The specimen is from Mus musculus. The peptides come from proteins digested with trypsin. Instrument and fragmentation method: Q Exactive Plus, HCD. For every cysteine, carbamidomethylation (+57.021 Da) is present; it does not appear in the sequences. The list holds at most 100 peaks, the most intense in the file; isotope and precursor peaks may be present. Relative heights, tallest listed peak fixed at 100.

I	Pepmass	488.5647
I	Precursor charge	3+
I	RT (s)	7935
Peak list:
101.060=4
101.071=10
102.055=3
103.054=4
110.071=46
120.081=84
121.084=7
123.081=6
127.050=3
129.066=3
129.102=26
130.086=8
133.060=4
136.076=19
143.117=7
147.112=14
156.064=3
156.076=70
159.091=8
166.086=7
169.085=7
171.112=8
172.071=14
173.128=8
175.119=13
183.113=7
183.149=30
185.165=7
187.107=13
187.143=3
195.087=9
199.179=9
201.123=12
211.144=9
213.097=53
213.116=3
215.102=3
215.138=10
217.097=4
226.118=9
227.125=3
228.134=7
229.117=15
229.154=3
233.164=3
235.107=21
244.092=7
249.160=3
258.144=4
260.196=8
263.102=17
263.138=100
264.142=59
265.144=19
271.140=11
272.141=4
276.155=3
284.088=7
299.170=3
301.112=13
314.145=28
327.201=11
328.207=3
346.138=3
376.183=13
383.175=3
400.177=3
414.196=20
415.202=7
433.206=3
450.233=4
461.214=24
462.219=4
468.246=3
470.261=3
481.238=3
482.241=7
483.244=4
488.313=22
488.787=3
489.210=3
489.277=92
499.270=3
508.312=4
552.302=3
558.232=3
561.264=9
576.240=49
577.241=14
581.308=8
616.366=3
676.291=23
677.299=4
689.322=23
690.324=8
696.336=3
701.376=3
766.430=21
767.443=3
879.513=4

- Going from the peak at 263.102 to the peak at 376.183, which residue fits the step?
  With a residue mass of 113.084, leucine or isoleucine (L/I) matches the gap of 113.081.

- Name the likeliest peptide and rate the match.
  - FDLGQDVIDFTGH - secure, 99%

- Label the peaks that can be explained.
  imm. Q at 101.071; imm. H at 110.071; imm. F at 120.081; imm. F iso1 at 121.084; int LG-CO at 143.117; y1 at 156.076; int LG at 171.112; int DV-CO at 187.107; y2-H2O at 195.087; int DL-CO at 201.123; y2 at 213.097; int DV at 215.102; int DL at 229.117; a2 at 235.107; int QD at 244.092; b2 at 263.102; int LGQ at 299.170; int GQD at 301.112; y3 at 314.145; b3 at 376.183; int DLGQ at 414.196; int DLGQ iso1 at 415.202; b4 at 433.206; y4 at 461.214; y4 iso1 at 462.219; y5-H2O at 558.232; b5 at 561.264; y5 at 576.240; y5 iso1 at 577.241; b6 at 676.291; b6 iso1 at 677.299; y6 at 689.322; y6 iso1 at 690.324

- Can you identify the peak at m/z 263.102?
  m/z 263.102, ion b2, the first 2 residues (FD), charge 1+.